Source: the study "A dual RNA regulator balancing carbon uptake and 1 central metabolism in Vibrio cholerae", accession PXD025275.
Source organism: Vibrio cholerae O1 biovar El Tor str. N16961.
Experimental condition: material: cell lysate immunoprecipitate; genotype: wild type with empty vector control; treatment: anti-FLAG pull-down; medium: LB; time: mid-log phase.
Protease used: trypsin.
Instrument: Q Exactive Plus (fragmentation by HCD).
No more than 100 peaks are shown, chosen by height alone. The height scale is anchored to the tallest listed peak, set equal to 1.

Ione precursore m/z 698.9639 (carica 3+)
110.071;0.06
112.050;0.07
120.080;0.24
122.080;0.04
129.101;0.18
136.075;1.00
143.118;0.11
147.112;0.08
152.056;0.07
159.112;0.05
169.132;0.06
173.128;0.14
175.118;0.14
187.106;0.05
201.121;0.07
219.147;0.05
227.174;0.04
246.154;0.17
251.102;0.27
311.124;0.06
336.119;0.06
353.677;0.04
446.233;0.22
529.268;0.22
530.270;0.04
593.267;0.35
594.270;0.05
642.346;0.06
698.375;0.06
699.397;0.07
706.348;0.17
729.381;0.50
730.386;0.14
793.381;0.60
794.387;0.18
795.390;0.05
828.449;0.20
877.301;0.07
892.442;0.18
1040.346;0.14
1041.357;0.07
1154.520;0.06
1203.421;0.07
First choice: DYGYM[Oxidation]SSGYYVSLM[Oxidation]AEAR (99%)
Mods: oxidation on M5 and oxidation on M14 | Formula: C91H131N21O32S2 | Monoisotopic mass: 2093.8710 Da | Intensity explained: 80% | Bonds covered: 10 of 17 | Source protein: Ribosomal protein S6 modification protein-related protein (VC_2333, Q9KPN3) | Position in protein: 49-66 | Precursor neutral mass: 2093.870 Da
Fragment annotation: 136.075 = immonium Y | 793.381 = y7 | 729.381 = y7-CH4SO | 593.267 = y5 | 251.102 = a2 | 446.233 = y4 | 529.268 = y5-CH4SO | 828.449 = y8-CH4SO | 892.442 = y8 | 794.387 = y7 M+1 | 246.154 = y2 | 706.348 = y6 | 175.118 = y1 | 173.128 = int(SL-CO) | 1040.346 = b9 | 730.386 = y7-CH4SO M+1 | 877.301 = b8 | 201.121 = int(SL) | 1041.357 = b9 M+1 | 1203.421 = b10 | 336.119 = b3 | 594.270 = y5 M+1 | 795.390 = y7 M+2 | 159.112 = int(VS-CO) | 187.106 = int(VS) | 530.270 = y5-CH4SO M+1 | 353.677 = y6++